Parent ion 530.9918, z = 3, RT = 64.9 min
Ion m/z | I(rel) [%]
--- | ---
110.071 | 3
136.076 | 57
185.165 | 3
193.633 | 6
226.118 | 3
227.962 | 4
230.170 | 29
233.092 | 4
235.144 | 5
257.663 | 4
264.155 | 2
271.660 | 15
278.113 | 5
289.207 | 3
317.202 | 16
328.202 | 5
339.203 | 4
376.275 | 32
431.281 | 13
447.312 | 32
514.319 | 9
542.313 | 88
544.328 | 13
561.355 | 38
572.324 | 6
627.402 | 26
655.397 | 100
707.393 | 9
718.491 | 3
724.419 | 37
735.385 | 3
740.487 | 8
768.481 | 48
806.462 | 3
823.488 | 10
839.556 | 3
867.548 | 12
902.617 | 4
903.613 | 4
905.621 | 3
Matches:
  [+229.1629]-SPQLLVYNAK[+229.1629] [secure, 99%]
Mods: a TMT 6/10/11-plex tag on the N-terminus and a TMT 6/10/11-plex tag on K10 | Formula: C68[13C]8H125N15[15N]2O19 | Intensity explained: 87% | Bonds covered: 8 of 9 | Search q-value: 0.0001 | Neutral mass: 1589.954 Da | Stretches of unproven order: P2-Q3
Peak labels:
| m/z | ion |
|---|---|
| 136.08 | imm. Y |
| 226.12 | internal PQ |
| 230.17 | tag ion |
| 278.11 | internal YN |
| 289.21 | a_1 |
| 317.20 | b_1 |
| 339.20 | internal PQL |
| 376.28 | y_1 |
| 447.31 | y_2 |
| 514.32 | a_3 |
| 542.31 | b_3 |
| 544.33 | y_3-NH3 |
| 561.36 | y_3 |
| 627.40 | a_4 |
| 655.40 | b_4 |
| 707.39 | y_4-NH3 |
| 724.42 | y_4 |
| 740.49 | a_5 |
| 768.48 | b_5 |
| 806.46 | y_5-NH3 |
| 823.49 | y_5 |
| 839.56 | a_6 |
| 867.55 | b_6 |

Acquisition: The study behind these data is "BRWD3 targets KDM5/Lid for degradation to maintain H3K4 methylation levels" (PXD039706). The sample material stems from Drosophila melanogaster. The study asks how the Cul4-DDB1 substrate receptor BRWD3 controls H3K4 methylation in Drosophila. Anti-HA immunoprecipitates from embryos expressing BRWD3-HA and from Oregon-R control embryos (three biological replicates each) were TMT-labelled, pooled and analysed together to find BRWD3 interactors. Conditions of this sample: material: embryos; time: 18-24 h after egg laying; extract: anti-HA immunoprecipitation; mixed conditions: BRWD3-HA IP and Oregon-R control IP, 3 replicates each. Digestion protease: trypsin. For these measurements the instrument was Orbitrap Fusion and fragmentation was done by HCD.